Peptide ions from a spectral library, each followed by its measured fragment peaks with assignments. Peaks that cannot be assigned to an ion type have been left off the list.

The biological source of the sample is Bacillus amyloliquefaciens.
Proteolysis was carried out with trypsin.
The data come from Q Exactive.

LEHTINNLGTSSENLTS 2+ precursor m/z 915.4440
102.055, int 0.15 imm. E
110.071, int 0.28 imm. H
200.139, int 0.50 int IN-CO
207.097, int 0.48 y2+
215.139, int 0.24 a2+
217.082, int 0.12 int SE
226.081, int 0.17 int EN-H2O
228.134, int 0.19 int IN
229.092, int 0.16 int NN
244.092, int 0.12 int EN
331.125, int 0.22 int SEN
362.181, int 0.18 b3-H2O+
380.193, int 0.19 b3+
463.230, int 0.21 b4-H2O+
481.239, int 0.56 b4+
576.314, int 0.22 b5-H2O+
594.321, int 0.25 b5+
708.362, int 0.15 b6+
804.398, int 0.16 b7-H2O+
822.408, int 0.60 b7+
935.491, int 1.00 b8+
992.521, int 0.15 b9+
1093.563, int 0.22 b10+
1510.709, int 0.22 b14+
Estimated probability: 95%